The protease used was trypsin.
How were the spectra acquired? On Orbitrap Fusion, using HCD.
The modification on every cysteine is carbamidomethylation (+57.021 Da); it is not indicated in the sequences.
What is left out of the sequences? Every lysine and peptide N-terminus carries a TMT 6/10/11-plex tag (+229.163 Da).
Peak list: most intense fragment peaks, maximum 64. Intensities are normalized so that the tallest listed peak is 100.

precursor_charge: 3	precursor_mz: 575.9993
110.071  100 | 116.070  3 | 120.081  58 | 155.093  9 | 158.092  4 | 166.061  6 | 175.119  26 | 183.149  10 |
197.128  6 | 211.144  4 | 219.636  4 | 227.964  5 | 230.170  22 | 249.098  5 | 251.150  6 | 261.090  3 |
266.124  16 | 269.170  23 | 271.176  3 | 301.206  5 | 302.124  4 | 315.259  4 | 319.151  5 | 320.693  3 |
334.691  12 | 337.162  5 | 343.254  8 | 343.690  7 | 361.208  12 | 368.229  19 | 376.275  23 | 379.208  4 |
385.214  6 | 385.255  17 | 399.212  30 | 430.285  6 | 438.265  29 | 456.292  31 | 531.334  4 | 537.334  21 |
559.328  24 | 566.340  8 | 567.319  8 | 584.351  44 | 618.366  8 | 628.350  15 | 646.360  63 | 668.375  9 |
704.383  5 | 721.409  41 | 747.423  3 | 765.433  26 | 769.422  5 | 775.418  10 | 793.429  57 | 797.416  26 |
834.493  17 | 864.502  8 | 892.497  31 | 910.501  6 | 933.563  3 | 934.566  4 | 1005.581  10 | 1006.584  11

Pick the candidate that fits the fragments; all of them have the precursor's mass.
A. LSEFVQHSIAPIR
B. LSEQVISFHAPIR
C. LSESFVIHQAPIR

LSESFVIHQAPIR, option C. Matched fragment ions of the b and y series: 6 for A, 6 for B and 15 for C.

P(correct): 99%
Assignments:
y1	175.119
y3	385.255
y4	456.292
y5	584.351
y6	721.409
y6 2+	361.208
y7	834.493
y8	933.563
b1	343.254
b2	430.285
b3	559.328
b4	646.360
b5	793.429
b6	892.497
b7	1005.581
y1-NH3	158.092
y2-NH3	271.176
y3-NH3	368.229
y5-NH3	567.319
y6-NH3	704.383
b4-H2O	628.350
b5-H2O	775.418
a1	315.259
a3	531.334
a4	618.366
a5	765.433
a6	864.502
int PI-CO	183.149
int PI	211.144
int IH	251.150
int HQ	266.124
int HQA	337.162
int IHQ	379.208
imm. H	110.071
imm. F	120.081
whole tag	230.170
b7 iso1	1006.584